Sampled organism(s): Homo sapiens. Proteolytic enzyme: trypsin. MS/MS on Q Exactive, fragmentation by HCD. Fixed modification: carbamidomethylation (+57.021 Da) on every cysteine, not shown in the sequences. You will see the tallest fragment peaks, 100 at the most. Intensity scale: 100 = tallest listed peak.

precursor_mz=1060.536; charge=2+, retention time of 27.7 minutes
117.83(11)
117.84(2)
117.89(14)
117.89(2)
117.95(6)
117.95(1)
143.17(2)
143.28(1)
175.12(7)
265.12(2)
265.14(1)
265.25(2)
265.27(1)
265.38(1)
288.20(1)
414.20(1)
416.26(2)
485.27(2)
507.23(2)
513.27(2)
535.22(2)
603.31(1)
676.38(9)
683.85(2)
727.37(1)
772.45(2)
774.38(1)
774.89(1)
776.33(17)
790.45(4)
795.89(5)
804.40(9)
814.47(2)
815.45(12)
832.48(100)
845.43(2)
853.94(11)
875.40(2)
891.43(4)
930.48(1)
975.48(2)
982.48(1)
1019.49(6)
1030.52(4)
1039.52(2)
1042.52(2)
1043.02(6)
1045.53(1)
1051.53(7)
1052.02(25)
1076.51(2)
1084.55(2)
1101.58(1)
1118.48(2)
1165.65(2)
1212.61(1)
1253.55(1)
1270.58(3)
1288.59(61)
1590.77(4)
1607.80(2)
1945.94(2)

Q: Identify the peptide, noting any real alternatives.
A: {"GLGGEVPGSHQGPDPYRQLR": "99%"}

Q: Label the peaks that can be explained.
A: 175.12 [y1]; 288.20 [y2]; 416.26 [y3]; 832.48 [y6]; 1101.58 [y9]; 683.85 [y11^2]; 727.37 [y12^2]; 1607.80 [y14]; 804.40 [y14^2]; 853.94 [y15^2]; 975.48 [y18^2]; 414.20 [b5]; 513.27 [b6]; 891.43 [b10]; 1019.49 [b11]; 1076.51 [b12]; 1288.59 [b14]; 1945.94 [b19]; 815.45 [y6-NH3]; 930.48 [y7-NH3]; 1084.55 [y9-NH3]; 1212.61 [y10-NH3]; 1590.77 [y14-NH3]; 795.89 [y14-NH3^2]; 845.43 [y15-NH3^2]; 1270.58 [b14-H2O]; 485.27 [a6]; 1051.53 [precursor-H2O^2]; 1052.02 [precursor-NH3^2]; 507.23 [int PGSHQ]

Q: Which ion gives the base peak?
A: Identity of m/z 832.48: y6 - the last 6 residues (PYRQLR), charge 1+.